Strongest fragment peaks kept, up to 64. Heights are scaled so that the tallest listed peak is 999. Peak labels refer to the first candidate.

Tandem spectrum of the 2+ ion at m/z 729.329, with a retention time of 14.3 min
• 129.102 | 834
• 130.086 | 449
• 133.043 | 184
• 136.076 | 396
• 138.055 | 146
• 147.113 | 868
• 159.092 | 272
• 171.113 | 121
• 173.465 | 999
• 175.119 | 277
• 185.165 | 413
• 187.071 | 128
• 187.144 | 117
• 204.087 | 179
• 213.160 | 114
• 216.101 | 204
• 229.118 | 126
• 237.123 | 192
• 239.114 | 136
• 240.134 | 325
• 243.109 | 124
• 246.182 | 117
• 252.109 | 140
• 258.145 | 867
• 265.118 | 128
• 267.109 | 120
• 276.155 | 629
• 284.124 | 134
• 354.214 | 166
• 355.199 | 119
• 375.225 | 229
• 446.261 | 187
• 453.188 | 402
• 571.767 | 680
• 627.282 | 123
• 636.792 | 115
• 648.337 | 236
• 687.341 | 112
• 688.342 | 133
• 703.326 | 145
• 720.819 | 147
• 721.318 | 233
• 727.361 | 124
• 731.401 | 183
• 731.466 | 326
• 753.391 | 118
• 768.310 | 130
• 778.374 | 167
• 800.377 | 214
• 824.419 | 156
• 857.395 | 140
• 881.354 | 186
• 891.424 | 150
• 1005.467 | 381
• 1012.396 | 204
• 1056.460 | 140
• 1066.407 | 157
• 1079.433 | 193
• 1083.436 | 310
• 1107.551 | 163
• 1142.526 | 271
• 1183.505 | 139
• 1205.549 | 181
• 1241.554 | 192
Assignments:
mz,ion
129.102,y1-H2O
130.086,y1-NH3
147.113,y1
159.092,immonium W
171.113,internal AV
187.071,internal DA
229.118,internal VE
239.114,internal EH-CO
243.109,internal NQ
252.109,internal HN
258.145,y2-H2O
267.109,internal EH
276.155,y2
375.225,y3
446.261,y4
453.188,b3
571.767,y10²⁺
627.282,y11-H2O²⁺
648.337,y6
720.819,p-NH3²⁺
721.318,p-NH3²⁺ iso1
881.354,b7
891.424,y8
1005.467,y9
1012.396,b8
1066.407,b9-NH3
1083.436,b9
1142.526,y10
Assignment: WEHNQDAMAVEK
Conf.: confident
PTMs: none
Elemental formula: C62H92N18O21S
Share of listed intensity explained: 54%
Bonds covered: 9 of 11
Residues whose order the peaks leave open: W1-E2, Q5-D6

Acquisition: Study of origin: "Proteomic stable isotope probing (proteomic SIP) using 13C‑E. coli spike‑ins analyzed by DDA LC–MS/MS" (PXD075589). Experimental condition: organism: mouse gut microbiome with Escherichia coli spike-in; material: feces peptides spiked with E. coli peptides; treatment: 13C-labeled E. coli peptide spike-in; dose: 2 atom% 13C. Proteolysis: trypsin. The mass spectrometer used was Orbitrap Fusion, with HCD as the fragmentation method.